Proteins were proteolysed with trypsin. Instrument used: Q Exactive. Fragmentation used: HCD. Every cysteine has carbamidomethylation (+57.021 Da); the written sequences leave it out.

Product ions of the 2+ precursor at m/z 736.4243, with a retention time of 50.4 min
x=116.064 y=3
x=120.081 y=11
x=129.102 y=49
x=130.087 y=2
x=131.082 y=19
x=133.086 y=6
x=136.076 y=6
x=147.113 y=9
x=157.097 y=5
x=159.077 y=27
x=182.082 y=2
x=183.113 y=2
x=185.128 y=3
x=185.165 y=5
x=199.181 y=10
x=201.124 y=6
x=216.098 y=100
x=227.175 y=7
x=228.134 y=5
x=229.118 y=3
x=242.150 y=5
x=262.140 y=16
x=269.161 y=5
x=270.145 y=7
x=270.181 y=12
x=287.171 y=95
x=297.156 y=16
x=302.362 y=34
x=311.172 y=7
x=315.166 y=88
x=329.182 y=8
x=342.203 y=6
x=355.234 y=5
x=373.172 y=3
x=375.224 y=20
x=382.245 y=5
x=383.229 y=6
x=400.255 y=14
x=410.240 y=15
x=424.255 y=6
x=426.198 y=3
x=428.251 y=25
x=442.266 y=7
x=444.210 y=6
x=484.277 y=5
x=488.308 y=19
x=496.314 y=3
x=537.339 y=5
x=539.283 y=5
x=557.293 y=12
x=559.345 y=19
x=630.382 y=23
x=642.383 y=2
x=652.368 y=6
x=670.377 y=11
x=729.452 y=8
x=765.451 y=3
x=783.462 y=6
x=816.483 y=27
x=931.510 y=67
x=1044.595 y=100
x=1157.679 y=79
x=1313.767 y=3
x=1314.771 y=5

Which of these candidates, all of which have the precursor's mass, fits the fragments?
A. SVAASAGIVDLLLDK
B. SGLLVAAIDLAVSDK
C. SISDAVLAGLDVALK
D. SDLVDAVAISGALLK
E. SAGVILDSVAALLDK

The answer is SAGVILDSVAALLDK, option E.

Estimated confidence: confident, 99%
Ion assignments:
y1 147.11
y2 262.14
y3 375.22
y4 488.31
y5 559.35
y6 630.38
y7 729.45
y8 816.48
y9 931.51
y10 1044.60
y11 1157.68
y13 1313.77
b2 159.08
b3 216.10
b4 315.17
b5 428.25
y1-H2O 129.10
y1-NH3 130.09
b4-H2O 297.16
b5-H2O 410.24
a2 131.08
a4 287.17
a5 400.26
internal GV 157.10
internal AL 185.13
internal IL-CO 199.18
internal LD-CO 201.12
internal IL 227.18
internal AGV 228.13
internal LD 229.12
internal VAA 242.15
internal GVI 270.18
internal SVAA 329.18
internal ILD 342.20
internal VAAL 355.23
internal DSVA 373.17